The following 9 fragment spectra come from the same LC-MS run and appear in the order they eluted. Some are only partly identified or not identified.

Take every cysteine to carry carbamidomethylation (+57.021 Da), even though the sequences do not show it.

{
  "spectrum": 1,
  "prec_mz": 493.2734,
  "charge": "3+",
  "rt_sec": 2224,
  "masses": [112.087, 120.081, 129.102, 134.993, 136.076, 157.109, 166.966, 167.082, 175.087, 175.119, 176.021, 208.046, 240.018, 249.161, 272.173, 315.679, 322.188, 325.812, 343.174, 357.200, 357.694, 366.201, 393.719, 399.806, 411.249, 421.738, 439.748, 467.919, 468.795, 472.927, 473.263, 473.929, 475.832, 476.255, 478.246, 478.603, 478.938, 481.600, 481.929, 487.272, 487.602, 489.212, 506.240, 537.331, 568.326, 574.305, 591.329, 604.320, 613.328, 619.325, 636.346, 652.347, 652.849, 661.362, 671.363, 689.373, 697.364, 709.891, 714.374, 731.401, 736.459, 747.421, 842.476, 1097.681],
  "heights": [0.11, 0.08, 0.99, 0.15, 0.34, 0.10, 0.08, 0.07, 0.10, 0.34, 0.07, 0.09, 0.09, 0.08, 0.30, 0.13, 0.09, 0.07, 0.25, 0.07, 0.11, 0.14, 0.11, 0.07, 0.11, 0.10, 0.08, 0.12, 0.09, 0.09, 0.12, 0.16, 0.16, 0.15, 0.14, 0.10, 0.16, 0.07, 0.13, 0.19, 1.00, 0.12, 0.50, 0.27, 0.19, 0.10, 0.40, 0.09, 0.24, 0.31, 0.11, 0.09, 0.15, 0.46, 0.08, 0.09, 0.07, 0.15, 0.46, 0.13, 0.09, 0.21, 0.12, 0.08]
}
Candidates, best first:
1) RGEYIKTW[Oxidation]RPR - 75%
2) another sequence or form - 25%
Precursor neutral mass: 1476.798 Da
Fragment annotation: 112.087 -> imm. R-NH3, 136.076 -> imm. Y, 157.109 -> y1-H2O, 175.119 -> y1, 272.173 -> y2, 315.679 -> y4^2+, 343.174 -> b3, 357.200 -> y5-H2O^2+, 357.694 -> y5-NH3^2+, 366.201 -> y5^2+, 411.249 -> y3-NH3, 421.738 -> y6-NH3^2+, 478.246 -> a4, 487.272 -> prec-H2O^3+, 487.602 -> prec-NH3^3+, 489.212 -> b4-NH3, 506.240 -> b4, 568.326 -> y8^2+, 591.329 -> a5, 613.328 -> y4-NH3, 619.325 -> b5, 652.347 -> b10^2+, 652.849 -> y10-NH3^2+, 661.362 -> y10^2+, 714.374 -> y5-NH3, 731.401 -> y5, 747.421 -> b6, 842.476 -> y6-NH3

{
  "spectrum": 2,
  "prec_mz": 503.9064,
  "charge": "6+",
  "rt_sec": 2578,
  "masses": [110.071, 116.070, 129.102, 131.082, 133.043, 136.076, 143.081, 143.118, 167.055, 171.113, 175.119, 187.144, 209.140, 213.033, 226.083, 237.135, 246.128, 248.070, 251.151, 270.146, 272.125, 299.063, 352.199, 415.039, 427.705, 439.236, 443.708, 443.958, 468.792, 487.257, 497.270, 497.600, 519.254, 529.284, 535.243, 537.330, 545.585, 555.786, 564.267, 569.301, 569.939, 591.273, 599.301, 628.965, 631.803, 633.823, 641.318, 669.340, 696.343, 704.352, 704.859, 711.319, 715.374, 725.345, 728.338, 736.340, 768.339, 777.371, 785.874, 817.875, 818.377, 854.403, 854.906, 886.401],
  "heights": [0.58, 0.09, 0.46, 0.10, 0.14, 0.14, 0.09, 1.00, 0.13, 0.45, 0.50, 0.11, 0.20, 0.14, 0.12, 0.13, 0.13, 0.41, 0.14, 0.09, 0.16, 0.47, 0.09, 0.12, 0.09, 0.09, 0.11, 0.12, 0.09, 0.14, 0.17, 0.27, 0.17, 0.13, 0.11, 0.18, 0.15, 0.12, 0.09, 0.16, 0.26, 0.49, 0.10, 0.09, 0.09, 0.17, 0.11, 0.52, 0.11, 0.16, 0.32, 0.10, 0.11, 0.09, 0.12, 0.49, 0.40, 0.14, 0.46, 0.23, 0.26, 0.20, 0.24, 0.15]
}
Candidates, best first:
1) AVSCLNQASTTLHVNCSHCKRPM[Oxidation]SSR with an M+1 precursor - 80%
2) AVSCLN[Deamidated]QASTTLHVNCSHCKRPM[Oxidation]SSR - 5%
3) another sequence or form - 15%
Either deamidation, or the instrument picked a heavier isotope.
Precursor neutral mass: 3017.395 Da (M+1 peak)
Fragment annotation under the best match: 110.071 -> imm. H, 133.043 -> imm. C(cam), 143.118 -> a2, 171.113 -> b2, 175.119 -> y1, 352.199 -> internal-TLH, 439.236 -> y7^2+, 487.257 -> y8-CH4SO^2+, 519.254 -> y8^2+, 545.585 -> y13^3+, 591.273 -> y14^3+, 628.965 -> y15^3+, 711.319 -> y11^2+, 725.345 -> y18^3+, 736.340 -> y12-CH4SO^2+, 768.339 -> y12^2+, 785.874 -> y13-CH4SO^2+, 817.875 -> y13^2+, 818.377 -> y13^2+ isotope, 854.403 -> y14-CH4SO^2+, 854.906 -> y14-CH4SO^2+ isotope, 886.401 -> y14^2+

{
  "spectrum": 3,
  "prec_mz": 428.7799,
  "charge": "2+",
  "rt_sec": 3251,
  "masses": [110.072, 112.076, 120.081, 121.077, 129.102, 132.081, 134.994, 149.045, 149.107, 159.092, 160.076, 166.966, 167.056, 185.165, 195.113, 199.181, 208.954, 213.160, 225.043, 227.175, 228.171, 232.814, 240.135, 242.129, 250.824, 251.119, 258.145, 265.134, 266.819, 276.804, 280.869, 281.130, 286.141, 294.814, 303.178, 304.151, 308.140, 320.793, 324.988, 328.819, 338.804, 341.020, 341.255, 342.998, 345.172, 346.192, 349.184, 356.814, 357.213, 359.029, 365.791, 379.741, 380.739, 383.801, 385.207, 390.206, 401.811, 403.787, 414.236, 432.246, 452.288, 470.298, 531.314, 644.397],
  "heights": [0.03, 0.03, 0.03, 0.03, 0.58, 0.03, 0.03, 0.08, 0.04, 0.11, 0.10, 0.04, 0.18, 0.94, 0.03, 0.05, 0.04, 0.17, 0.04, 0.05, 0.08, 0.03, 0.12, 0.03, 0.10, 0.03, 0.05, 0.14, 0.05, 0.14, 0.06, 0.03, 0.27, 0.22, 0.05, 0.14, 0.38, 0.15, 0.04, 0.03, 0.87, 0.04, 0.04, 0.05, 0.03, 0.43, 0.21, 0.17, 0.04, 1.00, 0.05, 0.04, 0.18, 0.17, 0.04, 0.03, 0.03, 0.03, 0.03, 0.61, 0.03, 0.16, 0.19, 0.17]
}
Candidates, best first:
1) VILVK[Formyl]EK - 60%
2) VILVKEK[Formyl] - 25%
3) another sequence or form - 15%
Positional isomers that this scan does not fully resolve.
Precursor neutral mass: 855.545 Da
Fragment annotation under the best match: 129.102 -> y1-H2O, 185.165 -> a2, 213.160 -> b2, 258.145 -> y2-H2O, 385.207 -> internal-VK[Formyl]E, 414.236 -> y3-H2O, 432.246 -> y3, 531.314 -> y4, 644.397 -> y5

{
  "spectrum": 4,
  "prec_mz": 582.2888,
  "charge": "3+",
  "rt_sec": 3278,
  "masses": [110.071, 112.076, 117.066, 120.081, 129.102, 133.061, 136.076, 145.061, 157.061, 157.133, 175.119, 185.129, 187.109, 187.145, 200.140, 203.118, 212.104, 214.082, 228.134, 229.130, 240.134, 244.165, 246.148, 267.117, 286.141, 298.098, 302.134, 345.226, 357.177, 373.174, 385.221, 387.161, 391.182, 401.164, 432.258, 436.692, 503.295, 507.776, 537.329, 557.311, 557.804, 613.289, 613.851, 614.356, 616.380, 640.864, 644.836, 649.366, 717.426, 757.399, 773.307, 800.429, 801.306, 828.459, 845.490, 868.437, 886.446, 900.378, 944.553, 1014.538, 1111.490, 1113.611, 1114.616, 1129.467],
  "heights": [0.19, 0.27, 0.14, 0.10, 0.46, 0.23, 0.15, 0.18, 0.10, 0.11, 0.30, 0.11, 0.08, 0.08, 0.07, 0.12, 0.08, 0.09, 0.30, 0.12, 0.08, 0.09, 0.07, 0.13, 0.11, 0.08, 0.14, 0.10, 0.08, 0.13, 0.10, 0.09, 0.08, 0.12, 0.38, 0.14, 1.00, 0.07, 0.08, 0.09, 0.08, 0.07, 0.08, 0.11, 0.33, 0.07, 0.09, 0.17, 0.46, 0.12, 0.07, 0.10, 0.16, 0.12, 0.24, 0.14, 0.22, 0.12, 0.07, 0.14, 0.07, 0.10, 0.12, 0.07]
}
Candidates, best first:
1) [Formyl]-AKEM[Oxidation]HCVQTIASVAR - 45%
2) AK[Formyl]EM[Oxidation]HCVQTIASVAR - 40%
3) another sequence or form - 15%
Positional isomers that this scan does not fully resolve.
Precursor neutral mass: 1743.845 Da
Fragment annotation under the best match: 110.071 -> imm. H, 157.133 -> internal-IA-CO, 175.119 -> y1, 185.129 -> internal-IA, 187.109 -> internal-SV, 200.140 -> a2, 228.134 -> b2, 229.130 -> y2-NH3, 298.098 -> internal-HC, 345.226 -> y3, 357.177 -> b3, 432.258 -> y4, 503.295 -> y5, 616.380 -> y6, 717.426 -> y7, 773.307 -> a6, 801.306 -> b6, 828.459 -> y8-NH3, 845.490 -> y8, 900.378 -> b7, 944.553 -> y9, 1129.467 -> b9

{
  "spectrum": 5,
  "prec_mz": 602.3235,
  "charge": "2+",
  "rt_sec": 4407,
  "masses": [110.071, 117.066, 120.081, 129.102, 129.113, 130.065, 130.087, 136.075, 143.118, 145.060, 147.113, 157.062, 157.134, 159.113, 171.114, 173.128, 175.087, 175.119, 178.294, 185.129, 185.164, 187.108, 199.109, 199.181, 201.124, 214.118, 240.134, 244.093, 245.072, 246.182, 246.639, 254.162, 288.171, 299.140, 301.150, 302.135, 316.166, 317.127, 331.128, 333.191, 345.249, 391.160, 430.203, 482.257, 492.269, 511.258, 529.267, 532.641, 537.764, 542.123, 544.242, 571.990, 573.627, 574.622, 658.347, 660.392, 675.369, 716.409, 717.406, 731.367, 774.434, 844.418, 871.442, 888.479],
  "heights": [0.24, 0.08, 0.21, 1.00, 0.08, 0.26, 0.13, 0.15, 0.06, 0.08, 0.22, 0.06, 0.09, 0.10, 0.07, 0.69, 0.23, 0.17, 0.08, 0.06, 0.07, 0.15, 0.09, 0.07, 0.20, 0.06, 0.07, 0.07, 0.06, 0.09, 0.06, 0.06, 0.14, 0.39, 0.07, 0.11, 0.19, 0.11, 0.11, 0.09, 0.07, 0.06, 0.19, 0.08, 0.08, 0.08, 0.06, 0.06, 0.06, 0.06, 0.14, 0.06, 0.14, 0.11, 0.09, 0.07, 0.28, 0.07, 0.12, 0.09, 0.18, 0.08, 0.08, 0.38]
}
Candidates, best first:
1) LW[Oxidation]NVSNEVVK - 75%
2) another sequence or form - 25%
Precursor neutral mass: 1202.632 Da
Fragment annotation: 129.102 -> y1-H2O, 130.087 -> y1-NH3, 147.113 -> y1, 246.182 -> y2, 288.171 -> a2, 301.150 -> internal-NVS, 316.166 -> b2, 331.128 -> internal-SNE, 345.249 -> y3, 658.347 -> y6-NH3, 675.369 -> y6, 774.434 -> y7, 888.479 -> y8

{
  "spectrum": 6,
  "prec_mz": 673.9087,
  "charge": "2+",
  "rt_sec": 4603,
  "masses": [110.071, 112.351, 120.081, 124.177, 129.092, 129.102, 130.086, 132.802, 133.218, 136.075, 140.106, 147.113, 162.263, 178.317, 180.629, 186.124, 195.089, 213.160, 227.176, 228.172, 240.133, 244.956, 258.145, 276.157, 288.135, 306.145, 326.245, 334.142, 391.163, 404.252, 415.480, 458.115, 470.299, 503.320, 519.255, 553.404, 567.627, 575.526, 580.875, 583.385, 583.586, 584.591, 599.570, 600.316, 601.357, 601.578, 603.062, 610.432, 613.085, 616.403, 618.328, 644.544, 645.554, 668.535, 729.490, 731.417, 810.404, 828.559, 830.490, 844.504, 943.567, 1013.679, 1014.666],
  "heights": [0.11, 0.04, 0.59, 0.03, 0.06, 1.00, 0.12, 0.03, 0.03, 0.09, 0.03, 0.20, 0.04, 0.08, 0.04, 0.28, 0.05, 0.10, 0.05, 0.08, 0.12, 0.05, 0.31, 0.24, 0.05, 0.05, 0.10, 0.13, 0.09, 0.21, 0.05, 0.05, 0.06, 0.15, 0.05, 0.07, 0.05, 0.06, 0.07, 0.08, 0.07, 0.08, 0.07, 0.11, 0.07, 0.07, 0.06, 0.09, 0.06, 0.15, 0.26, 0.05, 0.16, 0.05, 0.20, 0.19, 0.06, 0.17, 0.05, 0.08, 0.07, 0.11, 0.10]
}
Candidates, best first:
1) [Formyl]-GTFGKVILVKEK - 90%
Modifications: formylation on the N-terminus
Formula: C63H107N15O17
Precursor neutral mass: 1345.803 Da
Fragment annotation: 120.081 -> imm. F, 129.102 -> y1-H2O, 130.086 -> y1-NH3, 147.113 -> y1, 186.124 -> internal-GK, 213.160 -> internal-VI, 227.176 -> internal-IL, 228.172 -> internal-KV, 258.145 -> y2-H2O, 276.157 -> y2, 306.145 -> a3, 326.245 -> internal-VIL, 334.142 -> b3, 391.163 -> b4, 404.252 -> y3, 470.299 -> internal-LVKE, 503.320 -> y4, 519.255 -> b5, 580.875 -> y10^2+, 600.316 -> b6-H2O, 616.403 -> y5, 618.328 -> b6, 729.490 -> y6, 731.417 -> b7, 828.559 -> y7, 844.504 -> b8, 943.567 -> b9, 1013.679 -> y9

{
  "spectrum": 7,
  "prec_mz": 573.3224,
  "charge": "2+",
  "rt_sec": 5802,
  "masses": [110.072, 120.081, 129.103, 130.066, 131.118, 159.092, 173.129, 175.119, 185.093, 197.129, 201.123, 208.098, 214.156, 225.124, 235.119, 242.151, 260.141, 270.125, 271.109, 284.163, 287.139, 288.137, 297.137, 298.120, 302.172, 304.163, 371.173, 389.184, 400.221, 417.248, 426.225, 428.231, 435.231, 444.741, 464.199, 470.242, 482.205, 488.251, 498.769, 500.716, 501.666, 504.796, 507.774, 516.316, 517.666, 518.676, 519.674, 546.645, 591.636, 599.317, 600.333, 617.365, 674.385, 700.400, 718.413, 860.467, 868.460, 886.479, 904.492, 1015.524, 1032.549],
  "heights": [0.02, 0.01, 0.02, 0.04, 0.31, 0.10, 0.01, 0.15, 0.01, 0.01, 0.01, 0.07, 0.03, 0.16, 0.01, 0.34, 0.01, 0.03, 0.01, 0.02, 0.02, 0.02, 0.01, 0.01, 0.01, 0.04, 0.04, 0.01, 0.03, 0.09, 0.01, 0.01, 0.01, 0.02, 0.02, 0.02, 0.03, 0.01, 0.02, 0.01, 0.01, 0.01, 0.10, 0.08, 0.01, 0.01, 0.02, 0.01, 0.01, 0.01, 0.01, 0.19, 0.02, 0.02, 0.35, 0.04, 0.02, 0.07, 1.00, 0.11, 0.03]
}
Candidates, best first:
1) LQWTTVIER - 99%
Modifications: none
Formula: C52H84N14O15
Precursor neutral mass: 1144.630 Da
Fragment annotation: 159.092 -> imm. W, 173.129 -> internal-TV-CO, 175.119 -> y1, 201.123 -> internal-TV, 214.156 -> a2, 225.124 -> b2-NH3, 242.151 -> b2, 260.141 -> internal-WT-CO, 270.125 -> internal-WT-H2O, 284.163 -> internal-TTV-H2O, 287.139 -> y2-NH3, 288.137 -> internal-WT, 302.172 -> internal-TTV, 304.163 -> y2, 371.173 -> internal-WTT-H2O, 389.184 -> internal-WTT, 400.221 -> y3-NH3, 417.248 -> y3, 428.231 -> b3, 488.251 -> internal-WTTV, 507.774 -> y8-H2O^2+, 516.316 -> y4, 600.333 -> y5-NH3, 617.365 -> y5, 700.400 -> y6-H2O, 718.413 -> y6, 886.479 -> y7-H2O, 904.492 -> y7, 1015.524 -> y8-NH3, 1032.549 -> y8

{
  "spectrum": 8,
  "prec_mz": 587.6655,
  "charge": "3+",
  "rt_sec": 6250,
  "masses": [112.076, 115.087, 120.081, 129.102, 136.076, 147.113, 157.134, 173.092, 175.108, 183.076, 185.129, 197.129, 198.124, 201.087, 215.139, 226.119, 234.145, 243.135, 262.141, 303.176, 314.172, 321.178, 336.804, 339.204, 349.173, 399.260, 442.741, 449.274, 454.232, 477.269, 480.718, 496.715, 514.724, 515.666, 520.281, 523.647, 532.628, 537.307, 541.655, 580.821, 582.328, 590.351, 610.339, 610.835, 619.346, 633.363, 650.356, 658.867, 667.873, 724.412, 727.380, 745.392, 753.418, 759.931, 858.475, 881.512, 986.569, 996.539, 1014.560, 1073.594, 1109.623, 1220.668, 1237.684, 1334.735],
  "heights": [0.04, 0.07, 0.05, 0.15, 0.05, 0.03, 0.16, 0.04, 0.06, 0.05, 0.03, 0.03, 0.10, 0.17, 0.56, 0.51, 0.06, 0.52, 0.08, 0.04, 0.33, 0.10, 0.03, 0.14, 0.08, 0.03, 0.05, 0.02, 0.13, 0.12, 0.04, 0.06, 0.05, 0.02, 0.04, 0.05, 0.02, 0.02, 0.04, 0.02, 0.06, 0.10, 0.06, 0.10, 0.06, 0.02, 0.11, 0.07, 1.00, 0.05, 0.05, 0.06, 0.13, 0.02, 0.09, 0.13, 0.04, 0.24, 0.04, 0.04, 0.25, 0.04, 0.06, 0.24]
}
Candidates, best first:
1) IEAIPQIDKYLK[Formyl]SSK - 55%
2) IEAIPQIDKYLKSS[Formyl]K - 20%
3) IEAIPQIDKYLKS[Formyl]SK - 15%
Positional isomers that this scan does not fully resolve.
Precursor neutral mass: 1759.975 Da
Fragment annotation under the best match: 129.102 -> y1-H2O, 136.076 -> imm. Y, 147.113 -> y1, 157.134 -> internal-AI-CO, 173.092 -> internal-EA-CO, 183.076 -> internal-EA-H2O, 185.129 -> internal-AI, 198.124 -> internal-PQ-CO, 201.087 -> internal-EA, 215.139 -> a2, 226.119 -> internal-PQ, 234.145 -> y2, 243.135 -> b2, 314.172 -> b3, 321.178 -> y3, 339.204 -> internal-IPQ, 454.232 -> internal-PQID, 477.269 -> y4, 520.281 -> internal-IDKY, 582.328 -> internal-PQIDK, 590.351 -> y5, 610.339 -> y10-H2O^2+, 610.835 -> y10-NH3^2+, 619.346 -> y10^2+, 658.867 -> y11-H2O^2+, 667.873 -> y11^2+, 724.412 -> y12^2+, 745.392 -> internal-PQIDKY, 753.418 -> y6, 759.931 -> y13^2+, 881.512 -> y7, 996.539 -> y8, 1109.623 -> y9, 1220.668 -> y10-NH3, 1237.684 -> y10, 1334.735 -> y11

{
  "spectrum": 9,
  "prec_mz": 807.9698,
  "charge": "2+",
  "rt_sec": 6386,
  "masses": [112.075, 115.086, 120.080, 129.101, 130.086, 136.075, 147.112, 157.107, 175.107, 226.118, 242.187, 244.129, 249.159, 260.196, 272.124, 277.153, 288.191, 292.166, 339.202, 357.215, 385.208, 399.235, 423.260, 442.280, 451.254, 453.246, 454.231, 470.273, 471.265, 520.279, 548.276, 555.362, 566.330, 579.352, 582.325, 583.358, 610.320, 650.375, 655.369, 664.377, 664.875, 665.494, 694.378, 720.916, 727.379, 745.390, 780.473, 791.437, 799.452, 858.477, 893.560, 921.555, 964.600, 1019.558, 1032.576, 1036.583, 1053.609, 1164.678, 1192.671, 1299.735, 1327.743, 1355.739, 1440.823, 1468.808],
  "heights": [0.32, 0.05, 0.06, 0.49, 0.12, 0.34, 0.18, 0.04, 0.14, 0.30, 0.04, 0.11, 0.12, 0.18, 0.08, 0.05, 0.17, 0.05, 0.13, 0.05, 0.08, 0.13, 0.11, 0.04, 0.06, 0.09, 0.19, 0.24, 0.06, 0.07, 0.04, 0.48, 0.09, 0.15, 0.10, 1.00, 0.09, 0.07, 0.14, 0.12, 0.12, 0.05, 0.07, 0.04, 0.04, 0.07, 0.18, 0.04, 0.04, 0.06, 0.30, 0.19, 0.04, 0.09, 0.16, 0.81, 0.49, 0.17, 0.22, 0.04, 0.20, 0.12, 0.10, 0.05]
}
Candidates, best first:
1) RIEAIPQIDK[Formyl]YLK - 80%
2) another sequence or form - 20%
Precursor neutral mass: 1613.925 Da
Fragment annotation: 129.101 -> y1-H2O, 130.086 -> y1-NH3, 136.075 -> imm. Y, 147.112 -> y1, 226.118 -> internal-PQ, 242.187 -> y2-H2O, 244.129 -> internal-DK[Formyl]-CO, 249.159 -> internal-YL-CO, 260.196 -> y2, 272.124 -> internal-DK[Formyl], 277.153 -> internal-YL, 339.202 -> internal-IPQ, 385.208 -> internal-IDK[Formyl], 399.235 -> b3, 423.260 -> y3, 442.280 -> a4, 453.246 -> b4-NH3, 454.231 -> internal-PQID, 470.273 -> b4, 548.276 -> internal-IDK[Formyl]Y, 555.362 -> a5, 566.330 -> b5-NH3, 579.352 -> y4, 583.358 -> b5, 610.320 -> internal-PQIDK[Formyl], 694.378 -> y5, 720.916 -> y12-H2O^2+, 791.437 -> b7-NH3, 799.452 -> prec-NH3^2+, 893.560 -> a8, 921.555 -> b8, 1019.558 -> b9-NH3, 1032.576 -> y8, 1036.583 -> b9, 1164.678 -> a10, 1192.671 -> b10, 1327.743 -> a11, 1355.739 -> b11, 1440.823 -> y12-H2O, 1468.808 -> b12

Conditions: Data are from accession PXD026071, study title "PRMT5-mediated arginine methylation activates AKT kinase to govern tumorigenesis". Species: Homo sapiens. The study asks whether arginine methylation directly regulates AKT kinase activity and identifies PRMT5-mediated symmetric dimethylation of AKT1 at R391. For mass spectrometry, HA-AKT1 was expressed in HEK293T cells, immunoprecipitated, gel-purified and digested to map the methylation site. HA-AKT1 immunoprecipitated from transfected HEK293T cells, SDS-PAGE band excised, trypsin digested; EASY nLC 1200, C18 50 cm column, 180 min gradient; Orbitrap Fusion Lumos DDA with HCD; MaxQuant search. The sample: strain: HEK293T; material: cells; genotype: HA-AKT1 overexpression; time: 48 h post transfection; extract: HA immunoprecipitation, AKT1 gel band. Digestion: trypsin. Acquired on Orbitrap Fusion Lumos with HCD.